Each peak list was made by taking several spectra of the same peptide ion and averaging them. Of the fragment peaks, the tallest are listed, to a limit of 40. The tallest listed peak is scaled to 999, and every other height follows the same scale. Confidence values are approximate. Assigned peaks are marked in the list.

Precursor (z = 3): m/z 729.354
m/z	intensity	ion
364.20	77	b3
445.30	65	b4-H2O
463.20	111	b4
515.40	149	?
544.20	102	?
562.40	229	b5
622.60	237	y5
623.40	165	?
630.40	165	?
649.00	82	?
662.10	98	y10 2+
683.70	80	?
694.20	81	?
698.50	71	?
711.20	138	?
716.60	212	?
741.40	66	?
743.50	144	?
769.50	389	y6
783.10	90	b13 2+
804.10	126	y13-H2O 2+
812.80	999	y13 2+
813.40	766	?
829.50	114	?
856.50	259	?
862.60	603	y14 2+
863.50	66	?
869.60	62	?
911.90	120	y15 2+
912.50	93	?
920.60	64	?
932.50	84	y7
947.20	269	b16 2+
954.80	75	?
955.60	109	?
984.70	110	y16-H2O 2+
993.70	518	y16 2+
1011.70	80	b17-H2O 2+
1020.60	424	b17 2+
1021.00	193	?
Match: SIYVVSSQQDM[Oxidation]YFSQLFK, probability 0.99
Monoisotopic mass: 2185.0402 Da
Explained intensity: 59%
Cleavages seen: 10 of 17
Species: Schizosaccharomyces pombe
Order not shown by the fragments: S1-I2, S6-Q8, Q9-M11, S14-L16

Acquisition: This sample is of Schizosaccharomyces pombe origin. The experiment used CID for fragmentation. Low-resolution MS/MS; allow 0.5 m/z on fragment masses.